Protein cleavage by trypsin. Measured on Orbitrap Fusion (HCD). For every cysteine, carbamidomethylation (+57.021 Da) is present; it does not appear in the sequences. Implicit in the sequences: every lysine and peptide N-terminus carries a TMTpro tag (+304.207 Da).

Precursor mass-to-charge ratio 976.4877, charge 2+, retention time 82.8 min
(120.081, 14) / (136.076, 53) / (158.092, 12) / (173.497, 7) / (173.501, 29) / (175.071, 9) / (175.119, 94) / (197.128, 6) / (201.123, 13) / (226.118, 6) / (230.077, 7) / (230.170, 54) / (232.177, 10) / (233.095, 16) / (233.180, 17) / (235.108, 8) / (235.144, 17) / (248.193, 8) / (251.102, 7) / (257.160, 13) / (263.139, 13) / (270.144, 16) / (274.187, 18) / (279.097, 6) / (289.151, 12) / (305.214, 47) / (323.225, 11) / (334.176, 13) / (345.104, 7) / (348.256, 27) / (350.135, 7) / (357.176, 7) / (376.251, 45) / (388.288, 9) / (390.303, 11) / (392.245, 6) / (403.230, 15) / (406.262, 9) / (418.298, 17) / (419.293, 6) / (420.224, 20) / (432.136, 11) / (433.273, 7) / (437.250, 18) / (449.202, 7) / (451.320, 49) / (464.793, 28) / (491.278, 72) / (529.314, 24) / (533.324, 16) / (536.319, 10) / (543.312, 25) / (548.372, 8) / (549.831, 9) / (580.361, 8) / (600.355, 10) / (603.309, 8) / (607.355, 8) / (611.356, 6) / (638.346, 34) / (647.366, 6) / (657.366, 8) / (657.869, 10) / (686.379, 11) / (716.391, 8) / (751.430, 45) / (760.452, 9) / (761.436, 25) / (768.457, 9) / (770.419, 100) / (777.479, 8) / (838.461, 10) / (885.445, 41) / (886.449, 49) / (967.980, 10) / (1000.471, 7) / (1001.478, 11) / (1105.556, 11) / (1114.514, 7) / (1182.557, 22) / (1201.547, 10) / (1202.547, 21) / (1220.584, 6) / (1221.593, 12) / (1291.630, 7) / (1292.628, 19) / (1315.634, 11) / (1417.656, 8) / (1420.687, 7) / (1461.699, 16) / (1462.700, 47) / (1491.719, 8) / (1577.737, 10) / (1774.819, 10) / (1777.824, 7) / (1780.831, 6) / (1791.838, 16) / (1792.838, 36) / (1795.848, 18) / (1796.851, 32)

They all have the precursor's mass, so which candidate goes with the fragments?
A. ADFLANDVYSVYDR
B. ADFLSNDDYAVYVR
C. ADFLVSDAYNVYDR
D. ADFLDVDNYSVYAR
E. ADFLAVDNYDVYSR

Option B. b and y ion matches: 7 for A, 17 for B, 7 for C, 7 for D and 7 for E.

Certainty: high
Peak assignments:
120.08 → imm(F)
136.08 → imm(Y)
158.09 → y1-NH3
175.12 → y1
257.16 → y2-NH3
274.19 → y2
305.21 → tag ion
334.18 → internal-YAV
345.10 → internal-NDD
348.26 → a1
350.14 → internal-DYA
376.25 → b1
420.22 → y3-NH3
432.14 → internal-SNDD
437.25 → y3
449.20 → internal-DYAV
491.28 → b2
536.32 → y4
607.36 → y5
638.35 → b3
751.43 → b4
770.42 → y6
838.46 → b5
885.45 → y7
967.98 → p-NH3(2+)
1000.47 → y8
1114.51 → y9
1182.56 → b8
1201.55 → y10
1461.70 → y12